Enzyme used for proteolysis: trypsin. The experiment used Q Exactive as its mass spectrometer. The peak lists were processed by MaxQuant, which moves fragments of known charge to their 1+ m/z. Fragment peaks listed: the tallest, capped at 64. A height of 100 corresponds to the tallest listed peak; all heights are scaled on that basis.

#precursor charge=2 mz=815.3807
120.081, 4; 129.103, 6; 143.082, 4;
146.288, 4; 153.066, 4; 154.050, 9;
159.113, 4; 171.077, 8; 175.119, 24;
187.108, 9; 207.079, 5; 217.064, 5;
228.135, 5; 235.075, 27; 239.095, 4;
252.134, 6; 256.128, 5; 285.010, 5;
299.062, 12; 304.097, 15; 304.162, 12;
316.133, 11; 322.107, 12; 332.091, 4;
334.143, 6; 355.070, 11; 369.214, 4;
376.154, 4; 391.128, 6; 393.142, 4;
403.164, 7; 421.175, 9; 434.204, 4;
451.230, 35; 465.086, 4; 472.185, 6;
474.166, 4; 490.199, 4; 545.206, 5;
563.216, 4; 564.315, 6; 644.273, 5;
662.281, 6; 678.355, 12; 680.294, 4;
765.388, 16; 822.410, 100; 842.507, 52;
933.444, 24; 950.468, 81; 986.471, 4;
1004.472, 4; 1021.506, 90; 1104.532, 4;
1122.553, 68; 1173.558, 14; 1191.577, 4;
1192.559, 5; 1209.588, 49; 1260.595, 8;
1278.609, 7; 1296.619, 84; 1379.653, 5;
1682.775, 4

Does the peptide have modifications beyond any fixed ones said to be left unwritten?
Yes. Modification entry: oxidation on M3.

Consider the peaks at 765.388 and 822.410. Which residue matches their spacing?
That is a gap of 57.022, so it matches glycine (G) (residue mass 57.021).

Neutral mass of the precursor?
Computed: 1628.747 Da. Method: (m/z − 1.00728) × 2.

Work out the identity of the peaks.
| m/z | ion |
|---|---|
| 175.12 | y1 |
| 304.16 | y2 |
| 451.23 | y3 |
| 564.32 | y4 |
| 678.36 | y5 |
| 765.39 | y6 |
| 822.41 | y7 |
| 950.47 | y8 |
| 1021.51 | y9 |
| 1122.55 | y10 |
| 1209.59 | y11 |
| 1296.62 | y12 |
| 187.11 | b2 |
| 334.14 | b3 |
| 421.18 | b4 |
| 680.29 | b7 |
| 434.20 | y3-NH3 |
| 933.44 | y8-NH3 |
| 1004.47 | y9-NH3 |
| 1191.58 | y11-H2O |
| 1192.56 | y11-NH3 |
| 1278.61 | y12-H2O |
| 1379.65 | y13-CH4SO |
| 316.13 | b3-H2O |
| 403.16 | b4-H2O |
| 490.20 | b5-H2O |
| 662.28 | b7-H2O |
| 159.11 | a2 |
| 207.08 | internal-SM[+15.9949]-CO |
| 217.06 | internal-SM[+15.9949]-H2O |
| 228.14 | internal-NI |
| 235.08 | internal-SM[+15.9949] |
| 304.10 | internal-SM[+15.9949]S-H2O |
| 322.11 | internal-SM[+15.9949]S |
| 120.08 | imm. F |

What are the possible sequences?
1. VSM[+15.9949]SSTAQGSNIFER (confidence 0.99)

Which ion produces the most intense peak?
It is y7 at m/z 822.410: the last 7 residues (GSNIFER), charge 1+.

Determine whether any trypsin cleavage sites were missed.
It has none.